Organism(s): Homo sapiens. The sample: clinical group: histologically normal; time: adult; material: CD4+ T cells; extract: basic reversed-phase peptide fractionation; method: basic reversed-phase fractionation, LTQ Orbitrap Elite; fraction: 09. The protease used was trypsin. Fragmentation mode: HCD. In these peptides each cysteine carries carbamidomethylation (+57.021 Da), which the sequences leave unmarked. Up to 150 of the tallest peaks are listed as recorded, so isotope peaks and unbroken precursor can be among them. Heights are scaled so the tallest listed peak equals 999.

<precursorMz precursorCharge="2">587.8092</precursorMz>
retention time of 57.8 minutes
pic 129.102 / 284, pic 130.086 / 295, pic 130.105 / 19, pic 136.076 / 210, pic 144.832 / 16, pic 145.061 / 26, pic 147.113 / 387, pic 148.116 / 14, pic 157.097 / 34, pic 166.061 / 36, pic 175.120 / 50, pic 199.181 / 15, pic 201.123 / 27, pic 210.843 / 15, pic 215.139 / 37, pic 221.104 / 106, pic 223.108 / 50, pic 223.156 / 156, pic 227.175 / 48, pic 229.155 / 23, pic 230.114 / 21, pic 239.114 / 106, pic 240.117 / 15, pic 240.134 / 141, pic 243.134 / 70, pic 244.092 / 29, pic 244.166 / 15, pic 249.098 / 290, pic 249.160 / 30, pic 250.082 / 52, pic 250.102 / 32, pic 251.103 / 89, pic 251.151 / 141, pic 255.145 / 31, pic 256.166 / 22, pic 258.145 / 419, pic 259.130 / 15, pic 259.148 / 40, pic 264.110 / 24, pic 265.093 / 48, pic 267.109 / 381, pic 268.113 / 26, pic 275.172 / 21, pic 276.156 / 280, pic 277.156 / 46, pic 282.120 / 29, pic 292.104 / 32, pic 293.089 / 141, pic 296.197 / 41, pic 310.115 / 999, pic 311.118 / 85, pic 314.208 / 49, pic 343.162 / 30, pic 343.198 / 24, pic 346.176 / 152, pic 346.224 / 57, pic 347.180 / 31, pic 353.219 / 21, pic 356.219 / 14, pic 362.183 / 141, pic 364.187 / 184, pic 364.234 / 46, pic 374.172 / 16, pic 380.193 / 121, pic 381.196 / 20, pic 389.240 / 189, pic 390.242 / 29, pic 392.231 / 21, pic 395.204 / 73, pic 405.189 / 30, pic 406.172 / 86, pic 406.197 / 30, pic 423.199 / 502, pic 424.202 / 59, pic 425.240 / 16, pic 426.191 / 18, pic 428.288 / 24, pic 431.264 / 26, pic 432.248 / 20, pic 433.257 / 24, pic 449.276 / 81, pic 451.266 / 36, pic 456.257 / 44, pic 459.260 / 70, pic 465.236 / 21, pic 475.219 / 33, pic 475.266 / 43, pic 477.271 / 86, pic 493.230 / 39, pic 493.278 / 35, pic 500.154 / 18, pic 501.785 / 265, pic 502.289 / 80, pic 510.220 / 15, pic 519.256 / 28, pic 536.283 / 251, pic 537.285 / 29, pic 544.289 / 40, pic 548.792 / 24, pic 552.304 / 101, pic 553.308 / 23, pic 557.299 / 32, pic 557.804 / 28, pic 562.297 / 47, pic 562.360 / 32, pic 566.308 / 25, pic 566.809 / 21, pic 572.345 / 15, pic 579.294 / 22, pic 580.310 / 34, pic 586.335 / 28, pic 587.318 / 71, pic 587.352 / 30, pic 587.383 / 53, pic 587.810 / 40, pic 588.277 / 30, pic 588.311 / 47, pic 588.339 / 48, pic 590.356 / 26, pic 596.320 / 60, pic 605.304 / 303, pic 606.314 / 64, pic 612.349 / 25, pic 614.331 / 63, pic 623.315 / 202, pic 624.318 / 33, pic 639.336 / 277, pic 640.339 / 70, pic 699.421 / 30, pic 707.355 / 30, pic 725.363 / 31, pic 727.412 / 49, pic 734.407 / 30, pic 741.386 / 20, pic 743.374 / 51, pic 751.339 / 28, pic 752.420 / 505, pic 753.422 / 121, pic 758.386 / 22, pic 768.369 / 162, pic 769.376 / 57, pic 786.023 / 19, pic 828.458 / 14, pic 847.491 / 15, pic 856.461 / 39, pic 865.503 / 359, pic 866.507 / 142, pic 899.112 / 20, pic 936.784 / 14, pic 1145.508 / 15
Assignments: 129.102 is y_1-H2O, 130.086 is y_1-NH3, 130.105 is y_1-H2O 13C, 136.076 is immonium Y, 145.061 is a_1, 147.113 is y_1, 148.116 is y_1 13C, 199.181 is LL-CO internal, 201.123 is LS internal, 215.139 is LE-CO internal, 223.108 is SY-CO internal, 223.156 is HL-CO internal, 227.175 is LL internal, 243.134 is LE internal, 249.160 is YL-CO internal, 251.103 is SY internal, 251.151 is HL internal, 258.145 is y_2-H2O, 259.130 is y_2-NH3, 259.148 is y_2-H2O 13C, 276.156 is y_2, 277.156 is YL internal, 282.120 is a_2, 292.104 is b_2-H2O, 296.197 is LLS-H2O internal, 310.115 is b_2, 311.118 is b_2 13C, 314.208 is LLS internal, 346.176 is LSY-H2O internal, 347.180 is LSY-H2O internal 13C, 364.187 is LSY internal, 364.234 is HLL internal, 389.240 is y_3, 390.242 is y_3 13C, 395.204 is a_3, 405.189 is b_3-H2O, 406.197 is YLE internal, 423.199 is b_3, 424.202 is b_3 13C, 433.257 is y_7++, 451.266 is HLLS internal, 477.271 is LLSY internal, 493.230 is SYLE internal, 501.785 is y_8++, 502.289 is y_8++ 13C, 536.283 is b_4, 537.285 is b_4 13C, 552.304 is y_4, 553.308 is y_4 13C, 579.294 is prec-NH3++, 587.810 is prec++, 588.311 is prec++ 13C, 605.304 is b_5-H2O, 623.315 is b_5, 624.318 is b_5 13C, 639.336 is y_5, 640.339 is y_5 13C, 734.407 is y_6-H2O, 752.420 is y_6, 753.422 is y_6 13C, 768.369 is b_6-H2O, 769.376 is b_6-H2O 13C, 847.491 is y_7-H2O, 865.503 is y_7, 866.507 is y_7 13C
Proposed peptides:
  (carb)-EHLLSYLEK: very strong, 99%
Formula: C53H83N13O17 | Monoisotopic mass: 1173.6030 Da | Share of listed intensity explained: 69% | Source protein: Tropomodulin-3 (TMOD3, Q9NYL9) | Location: 67-75 | Species: Homo sapiens